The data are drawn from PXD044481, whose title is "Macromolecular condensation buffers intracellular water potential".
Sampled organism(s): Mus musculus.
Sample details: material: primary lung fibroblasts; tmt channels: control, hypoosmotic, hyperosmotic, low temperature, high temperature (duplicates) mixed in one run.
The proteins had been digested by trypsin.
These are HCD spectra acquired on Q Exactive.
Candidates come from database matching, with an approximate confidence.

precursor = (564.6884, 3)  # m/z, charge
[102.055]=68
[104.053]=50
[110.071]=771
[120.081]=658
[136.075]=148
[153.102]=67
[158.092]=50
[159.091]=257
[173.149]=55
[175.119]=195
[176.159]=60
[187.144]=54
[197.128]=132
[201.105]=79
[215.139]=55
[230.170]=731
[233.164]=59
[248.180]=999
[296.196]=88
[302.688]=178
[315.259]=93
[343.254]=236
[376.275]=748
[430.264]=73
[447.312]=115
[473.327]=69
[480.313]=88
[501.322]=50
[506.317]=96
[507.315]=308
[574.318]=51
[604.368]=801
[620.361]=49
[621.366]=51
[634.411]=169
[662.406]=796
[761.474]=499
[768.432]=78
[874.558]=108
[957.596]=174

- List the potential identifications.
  {"(+229.16)-LYGVVLTLPMK(+229.16)": "99%"}

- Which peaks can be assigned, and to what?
  immonium M: 104.05
immonium Y: 136.08
internal LT-CO: 187.14
internal LT-H2O: 197.13
internal LT: 215.14
whole tag: 230.17
y3++: 302.69
a1: 315.26
b1: 343.25
y1: 376.28
b2: 506.32
y2: 507.32
y3: 604.37
a4: 634.41
b4: 662.41
b5: 761.47
b6: 874.56
b7-H2O: 957.60